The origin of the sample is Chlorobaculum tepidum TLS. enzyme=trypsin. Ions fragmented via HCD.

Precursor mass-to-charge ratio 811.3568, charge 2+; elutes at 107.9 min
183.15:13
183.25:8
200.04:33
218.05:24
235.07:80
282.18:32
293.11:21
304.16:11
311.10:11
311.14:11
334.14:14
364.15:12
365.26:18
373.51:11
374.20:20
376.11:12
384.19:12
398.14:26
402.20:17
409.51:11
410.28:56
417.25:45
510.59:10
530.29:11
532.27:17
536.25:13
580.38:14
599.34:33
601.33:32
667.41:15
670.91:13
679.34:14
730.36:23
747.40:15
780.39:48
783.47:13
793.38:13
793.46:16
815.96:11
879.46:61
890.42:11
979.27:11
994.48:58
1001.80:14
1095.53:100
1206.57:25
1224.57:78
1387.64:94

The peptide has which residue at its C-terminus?
R, arginine.

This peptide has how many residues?
It has 13 residues.

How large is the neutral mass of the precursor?
M = (m/z − 1.00728) × 2 = 1620.699 Da.

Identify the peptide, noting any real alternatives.
SM[+15.9949]YETDVTFDIER
Chance of being right: 99%
Other possibilities: none in contention

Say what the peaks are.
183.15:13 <?>
183.25:8 <?>
200.04:33 <?>
218.05:24 <?>
235.07:80 <b2>
282.18:32 <?>
293.11:21 <int. YE>
304.16:11 <y2>
311.10:11 <int. M[+15.9949]Y>
311.14:11 <?>
334.14:14 <b3-CH4SO>
364.15:12 <int. TFD>
365.26:18 <?>
373.51:11 <?>
374.20:20 <?>
376.11:12 <?>
384.19:12 <?>
398.14:26 <b3>
402.20:17 <?>
409.51:11 <?>
410.28:56 <?>
417.25:45 <y3>
510.59:10 <?>
530.29:11 <?>
532.27:17 <y4>
536.25:13 <?>
580.38:14 <?>
599.34:33 <?>
601.33:32 <?>
667.41:15 <?>
670.91:13 <?>
679.34:14 <y5>
730.36:23 <?>
747.40:15 <?>
780.39:48 <y6>
783.47:13 <?>
793.38:13 <?>
793.46:16 <?>
815.96:11 <?>
879.46:61 <y7>
890.42:11 <?>
979.27:11 <?>
994.48:58 <y8>
1001.80:14 <?>
1095.53:100 <y9>
1206.57:25 <y10-H2O>
1224.57:78 <y10>
1387.64:94 <y11>

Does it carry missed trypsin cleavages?
Missed cleavages: none.

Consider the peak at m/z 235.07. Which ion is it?
The ion b2 accounts for m/z 235.07: the first 2 residues (SM), charge 1+.

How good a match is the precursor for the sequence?
Since the calculated m/z is 811.3562, the error works out to +0.8 ppm.

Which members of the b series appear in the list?
b2 and b3.